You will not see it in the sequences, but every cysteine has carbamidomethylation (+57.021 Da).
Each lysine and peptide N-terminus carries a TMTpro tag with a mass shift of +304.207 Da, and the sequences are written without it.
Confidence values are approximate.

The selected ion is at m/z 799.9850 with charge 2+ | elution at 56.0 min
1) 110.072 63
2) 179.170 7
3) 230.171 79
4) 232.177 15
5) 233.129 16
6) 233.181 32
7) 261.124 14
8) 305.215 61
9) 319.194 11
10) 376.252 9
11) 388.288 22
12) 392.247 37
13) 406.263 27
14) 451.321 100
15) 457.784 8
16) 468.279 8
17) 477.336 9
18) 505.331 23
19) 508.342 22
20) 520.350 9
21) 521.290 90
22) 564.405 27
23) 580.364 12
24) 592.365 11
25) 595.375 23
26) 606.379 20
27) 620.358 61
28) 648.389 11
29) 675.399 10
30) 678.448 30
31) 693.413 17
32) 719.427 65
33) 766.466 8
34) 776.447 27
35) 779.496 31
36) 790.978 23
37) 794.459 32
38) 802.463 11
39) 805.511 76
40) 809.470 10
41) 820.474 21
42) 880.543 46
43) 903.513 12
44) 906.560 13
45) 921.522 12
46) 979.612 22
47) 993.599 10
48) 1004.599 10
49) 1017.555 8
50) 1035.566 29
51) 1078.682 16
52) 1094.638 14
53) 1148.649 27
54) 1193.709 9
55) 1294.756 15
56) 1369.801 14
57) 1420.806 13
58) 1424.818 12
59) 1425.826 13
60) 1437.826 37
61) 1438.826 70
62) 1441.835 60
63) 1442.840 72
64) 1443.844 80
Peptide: SITSTPLSGK (99%)
Chemical formula: C58[13C]14H125N13[15N]4O22 | Calculated mass: 1597.9536 Da | Precursor mass error: +1.1 ppm | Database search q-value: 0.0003
Matched peaks:
whole tag 305.215
b1 392.247
y1 451.321
a2 477.336
b2 505.331
y2 508.342
y3 595.375
b3 606.379
b4-H2O 675.399
b4 693.413
a5 766.466
b5-H2O 776.447
precursor-H2O^2+ 790.978
b5 794.459
y5 805.511
y6 906.560
y7 993.599
b7 1004.599
y8 1094.638
b9 1148.649

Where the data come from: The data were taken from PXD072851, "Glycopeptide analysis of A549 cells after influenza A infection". Experimental condition: organism: Homo sapiens; influenza A virus; strain: A549; material: cells; fraction: F14. Enzyme used for proteolysis: trypsin. Fragmented using HCD.